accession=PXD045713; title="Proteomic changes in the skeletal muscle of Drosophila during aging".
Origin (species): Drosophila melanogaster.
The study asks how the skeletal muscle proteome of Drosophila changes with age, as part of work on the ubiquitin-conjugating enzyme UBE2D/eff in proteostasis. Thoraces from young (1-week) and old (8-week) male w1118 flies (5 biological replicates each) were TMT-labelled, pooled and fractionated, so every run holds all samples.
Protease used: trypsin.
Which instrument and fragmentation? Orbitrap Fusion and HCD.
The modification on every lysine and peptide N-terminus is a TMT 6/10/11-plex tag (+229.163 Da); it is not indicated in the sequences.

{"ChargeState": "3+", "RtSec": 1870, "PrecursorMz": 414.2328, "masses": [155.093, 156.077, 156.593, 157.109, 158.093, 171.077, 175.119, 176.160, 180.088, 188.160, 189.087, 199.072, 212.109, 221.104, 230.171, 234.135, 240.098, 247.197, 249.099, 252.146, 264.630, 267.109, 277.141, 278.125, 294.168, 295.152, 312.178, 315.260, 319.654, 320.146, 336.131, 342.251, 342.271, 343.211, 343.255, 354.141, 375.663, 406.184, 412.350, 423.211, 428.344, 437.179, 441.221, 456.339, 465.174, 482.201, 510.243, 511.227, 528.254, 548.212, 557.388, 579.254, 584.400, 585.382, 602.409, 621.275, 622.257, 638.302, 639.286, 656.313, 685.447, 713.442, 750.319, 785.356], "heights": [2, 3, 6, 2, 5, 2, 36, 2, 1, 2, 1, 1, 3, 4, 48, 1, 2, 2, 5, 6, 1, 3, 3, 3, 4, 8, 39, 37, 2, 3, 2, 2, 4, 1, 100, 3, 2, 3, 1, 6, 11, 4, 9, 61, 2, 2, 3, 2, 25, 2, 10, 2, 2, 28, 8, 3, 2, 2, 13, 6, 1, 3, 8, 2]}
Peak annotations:
y1 175.119
y2 312.178
y2^2+ 156.593
y3 441.221
y4 528.254
y4^2+ 264.630
y5 656.313
y6 785.356
b1 343.255
b2 456.339
b3 585.382
b4 713.442
y1-H2O 157.109
y1-NH3 158.093
y2-H2O 294.168
y2-NH3 295.152
y3-H2O 423.211
y3-H2O^2+ 212.109
y4-H2O 510.243
y4-NH3 511.227
y5-H2O 638.302
y5-NH3 639.286
y5-H2O^2+ 319.654
y5-NH3^2+ 320.146
a1 315.260
a2 428.344
a3 557.388
a4 685.447
int EH-H2O 249.099
int EH 267.109
int SEH-H2O 336.131
int SEH 354.141
int QSEH 482.201
cleaved tag 230.171
Sequence: LLEQSEHR (confidence 99%)
Molecular formula: C50[13C]4H90N15[15N]O17
Precursor error: -0.7 ppm
Share of listed intensity explained: 86%
Neutral mass: 1239.677 Da
Order taken from the database: none